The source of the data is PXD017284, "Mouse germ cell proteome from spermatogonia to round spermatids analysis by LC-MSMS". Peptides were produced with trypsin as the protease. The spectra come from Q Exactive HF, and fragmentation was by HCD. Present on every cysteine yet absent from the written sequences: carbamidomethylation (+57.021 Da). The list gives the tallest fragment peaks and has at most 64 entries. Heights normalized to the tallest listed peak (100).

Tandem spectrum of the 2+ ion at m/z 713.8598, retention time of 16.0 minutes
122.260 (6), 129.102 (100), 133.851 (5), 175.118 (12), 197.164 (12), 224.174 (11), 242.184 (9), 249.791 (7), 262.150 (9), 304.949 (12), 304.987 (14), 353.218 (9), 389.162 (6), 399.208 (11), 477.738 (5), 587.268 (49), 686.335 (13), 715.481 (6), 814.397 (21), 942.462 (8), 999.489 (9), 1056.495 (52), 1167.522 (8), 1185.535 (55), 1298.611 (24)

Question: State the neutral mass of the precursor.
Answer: Applying (m/z − 1.00728) × 2 yields 1425.705 Da.

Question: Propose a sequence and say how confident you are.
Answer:
- KLEGGQQVGMHSR 99%

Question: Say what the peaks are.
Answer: 175.118 y1 +R; 262.150 y2 +S; 399.208 y3 +H; 587.268 y5 +GM; 686.335 y6 +V; 814.397 y7 +Q; 942.462 y8 +Q; 1056.495 y10 +GG; 1185.535 y11 +E; 1298.611 y12 +L; 242.184 b2 +KL; 1167.522 y11-H2O; 224.174 b2-H2O; 353.218 b3-H2O

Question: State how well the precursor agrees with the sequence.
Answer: Calculation gives m/z 713.8646, hence an error of -6.7 ppm.

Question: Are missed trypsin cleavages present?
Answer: Cleavage was missed after K1, for a total of 1.

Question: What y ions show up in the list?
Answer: y1, y2, y3, y5, y6, y7, y8, y10, y11 and y12.

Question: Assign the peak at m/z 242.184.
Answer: mz=242.184; ion=b2; description=the first 2 residues (KL), charge 1+